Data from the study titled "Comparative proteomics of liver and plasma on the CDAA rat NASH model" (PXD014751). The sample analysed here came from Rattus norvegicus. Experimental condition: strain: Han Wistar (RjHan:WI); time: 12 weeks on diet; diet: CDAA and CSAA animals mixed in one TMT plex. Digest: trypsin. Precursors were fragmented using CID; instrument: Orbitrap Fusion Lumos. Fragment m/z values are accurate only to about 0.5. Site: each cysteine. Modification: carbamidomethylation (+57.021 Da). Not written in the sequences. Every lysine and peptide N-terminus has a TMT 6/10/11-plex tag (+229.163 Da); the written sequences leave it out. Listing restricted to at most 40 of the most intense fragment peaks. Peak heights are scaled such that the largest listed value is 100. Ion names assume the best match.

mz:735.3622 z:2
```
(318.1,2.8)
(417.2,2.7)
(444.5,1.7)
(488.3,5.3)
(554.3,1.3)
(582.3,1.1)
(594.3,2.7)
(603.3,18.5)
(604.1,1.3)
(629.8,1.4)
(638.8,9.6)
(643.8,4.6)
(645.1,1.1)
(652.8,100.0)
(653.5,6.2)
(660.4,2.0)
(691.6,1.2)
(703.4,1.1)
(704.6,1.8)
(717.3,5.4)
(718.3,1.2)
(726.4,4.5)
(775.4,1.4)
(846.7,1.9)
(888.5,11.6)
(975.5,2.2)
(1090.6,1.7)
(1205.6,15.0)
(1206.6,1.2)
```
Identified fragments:
- 660.4: b4
- 775.4: b5 +D
- 888.5: b6 +L
- 975.5: b7 +S
- 1090.6: b8 +D
- 1205.6: b9 +D
- 726.4: precursor-H2O 2+
- 1206.6: b9 iso1
Ranking:
#1 LTSEDLSDDVF (probable)
Observed mass: 1468.710 Da | Residues the ladder does not order: L1-E4, V10-F11